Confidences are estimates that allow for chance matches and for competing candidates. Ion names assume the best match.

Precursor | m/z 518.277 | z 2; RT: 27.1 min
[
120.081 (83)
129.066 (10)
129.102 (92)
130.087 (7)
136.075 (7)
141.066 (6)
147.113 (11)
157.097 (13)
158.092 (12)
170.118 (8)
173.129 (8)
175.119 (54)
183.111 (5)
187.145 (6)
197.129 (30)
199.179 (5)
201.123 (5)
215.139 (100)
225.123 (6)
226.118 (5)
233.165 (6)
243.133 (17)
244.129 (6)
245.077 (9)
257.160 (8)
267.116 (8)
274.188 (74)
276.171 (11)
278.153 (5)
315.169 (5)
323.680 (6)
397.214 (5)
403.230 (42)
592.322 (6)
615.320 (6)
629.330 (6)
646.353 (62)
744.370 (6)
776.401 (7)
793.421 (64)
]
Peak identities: 175.119 is y1 +R; 274.188 is y2 +V; 403.230 is y3 +E; 646.353 is y5 +KD; 323.680 is y5(2+); 793.421 is y6 +F; 397.214 is y6(2+); 243.133 is b2 +EL; 158.092 is y1-NH3; 257.160 is y2-NH3; 629.330 is y5-NH3; 315.169 is y5-NH3(2+); 776.401 is y6-NH3; 225.123 is b2-H2O; 615.320 is b5-H2O; 215.139 is a2; 244.129 is int(KD); 245.077 is int(DE); 276.171 is int(FK); 120.081 is imm F
Best match: ELFKDEVR
Chance of being right: 99%
Next best: none found
PTMs: none; Molecular formula: C46H74N12O15; Bonds covered: 5 of 7; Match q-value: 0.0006; Measured neutral mass: 1034.539 Da

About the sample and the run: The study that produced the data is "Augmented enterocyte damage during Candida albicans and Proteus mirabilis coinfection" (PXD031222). The study's record names Candida albicans and Proteus mirabilis HI4320. The sample: strain: HI4320; medium: KBM cell culture medium; treatment: none (unconditioned medium); time: 5 h. The peptides result from digestion with trypsin. Mass spectrometer used: Q Exactive HF.